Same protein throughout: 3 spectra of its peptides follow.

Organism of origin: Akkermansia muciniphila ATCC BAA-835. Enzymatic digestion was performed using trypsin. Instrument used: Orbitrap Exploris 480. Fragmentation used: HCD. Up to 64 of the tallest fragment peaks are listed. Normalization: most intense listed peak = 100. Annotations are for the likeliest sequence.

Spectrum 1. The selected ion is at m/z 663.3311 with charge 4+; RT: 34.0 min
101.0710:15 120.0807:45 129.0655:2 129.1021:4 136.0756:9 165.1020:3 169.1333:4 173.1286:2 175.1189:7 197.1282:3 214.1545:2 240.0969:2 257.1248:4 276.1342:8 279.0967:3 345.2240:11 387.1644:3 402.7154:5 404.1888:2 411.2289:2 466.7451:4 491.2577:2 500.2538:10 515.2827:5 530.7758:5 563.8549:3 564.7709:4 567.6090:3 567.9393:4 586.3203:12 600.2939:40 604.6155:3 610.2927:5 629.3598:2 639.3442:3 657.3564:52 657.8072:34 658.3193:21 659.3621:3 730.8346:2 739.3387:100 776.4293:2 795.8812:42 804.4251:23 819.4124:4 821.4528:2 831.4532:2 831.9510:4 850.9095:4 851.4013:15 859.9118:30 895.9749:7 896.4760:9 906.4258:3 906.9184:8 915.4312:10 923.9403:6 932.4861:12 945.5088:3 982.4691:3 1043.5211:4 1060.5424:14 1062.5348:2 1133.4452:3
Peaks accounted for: Q immonium 101.07, F immonium 120.08, Y immonium 136.08, y1+ 175.12, int(QQ) 257.12, int(FQ) 276.13, int(YD) 279.10, y3+ 345.22, b8++ 402.72, b9++ 466.75, y8++ 500.25, b5+ 515.28, b10++ 530.78, y9++ 564.77, b6+ 586.32, y10++ 600.29, a7+ 629.36, b7-H2O+ 639.34, b7+ 657.36, y11++ 657.81, y12++ 739.34, a8+ 776.43, y13++ 795.88, b8+ 804.43, y7-NH3+ 819.41, y14-H2O++ 850.91, y14-NH3++ 851.40, y14++ 859.91, y15-NH3++ 915.43, y15++ 923.94, b9+ 932.49, y8-NH3+ 982.47, b10-NH3+ 1043.52, b10+ 1060.54
Candidates, best first:
1. KGESLAAFQQIYDAEYGYRDVAR	0.99

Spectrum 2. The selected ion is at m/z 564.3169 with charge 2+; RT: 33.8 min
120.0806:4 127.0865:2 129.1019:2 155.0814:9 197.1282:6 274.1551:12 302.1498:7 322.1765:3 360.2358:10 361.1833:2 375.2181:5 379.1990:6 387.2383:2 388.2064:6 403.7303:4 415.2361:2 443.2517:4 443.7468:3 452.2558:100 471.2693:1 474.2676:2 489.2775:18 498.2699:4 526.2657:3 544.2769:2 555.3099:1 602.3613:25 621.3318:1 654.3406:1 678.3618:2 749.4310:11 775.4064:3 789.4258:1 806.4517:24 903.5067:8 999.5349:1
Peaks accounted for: F immonium 120.08, int(PG-CO) 127.09, y1-H2O+ 129.10, int(PG) 155.08, a2+ 197.13, int(PGF) 302.15, b3+ 322.18, y3+ 360.24, b4-H2O+ 361.18, y6++ 375.22, b4+ 379.20, y7++ 403.73, int(LPGF) 415.24, y8-H2O++ 443.25, y8-NH3++ 443.75, y8++ 452.26, y4-H2O+ 471.27, y4+ 489.28, a5+ 498.27, b5+ 526.27, int(PGFLE) 544.28, prec-H2O++ 555.31, y5+ 602.36, y6+ 749.43, y7-NH3+ 789.43, y7+ 806.45, y8+ 903.51
Candidates, best first:
1. [Gln->pyro-Glu]-QLPGFLEGRK	0.99

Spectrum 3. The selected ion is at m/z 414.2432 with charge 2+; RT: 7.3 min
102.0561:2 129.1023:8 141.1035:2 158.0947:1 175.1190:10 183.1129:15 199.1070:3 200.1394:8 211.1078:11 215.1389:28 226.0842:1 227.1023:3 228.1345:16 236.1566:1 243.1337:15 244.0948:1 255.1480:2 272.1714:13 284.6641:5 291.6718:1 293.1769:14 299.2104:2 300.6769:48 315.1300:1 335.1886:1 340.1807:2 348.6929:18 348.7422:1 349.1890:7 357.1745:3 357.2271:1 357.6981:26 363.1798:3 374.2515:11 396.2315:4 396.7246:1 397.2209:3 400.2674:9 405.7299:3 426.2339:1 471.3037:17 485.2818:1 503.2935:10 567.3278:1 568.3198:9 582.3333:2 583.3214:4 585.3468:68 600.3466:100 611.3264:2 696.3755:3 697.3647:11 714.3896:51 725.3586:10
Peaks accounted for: E immonium 102.06, y1-NH3+ 158.09, y1+ 175.12, int(PE-CO) 199.11, a2+ 200.14, b2-NH3+ 211.11, int(PE) 227.10, b2+ 228.13, y5-H2O++ 291.67, y5++ 300.68, y6-H2O++ 348.69, y6-NH3++ 349.19, y3-NH3+ 357.23, y6++ 357.70, y3+ 374.25, prec-NH3++ 405.73, int(PEAK) 426.23, y4-H2O+ 485.28, y4+ 503.29, y5-H2O+ 582.33, y5-NH3+ 583.32, y5+ 600.35, y6-H2O+ 696.38, y6-NH3+ 697.36, y6+ 714.39
Candidates, best first:
1. LNPEAKR	0.98

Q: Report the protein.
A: Tetratricopeptide repeat protein (Amuc_1443, B2UKZ2).

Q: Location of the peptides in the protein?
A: QLPGFLEGRK (43-52), LNPEAKR (61-67), KGESLAAFQQIYDAEYGYRDVAR (430-452).

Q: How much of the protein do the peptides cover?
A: Of 460 residues, they cover 40 (9%).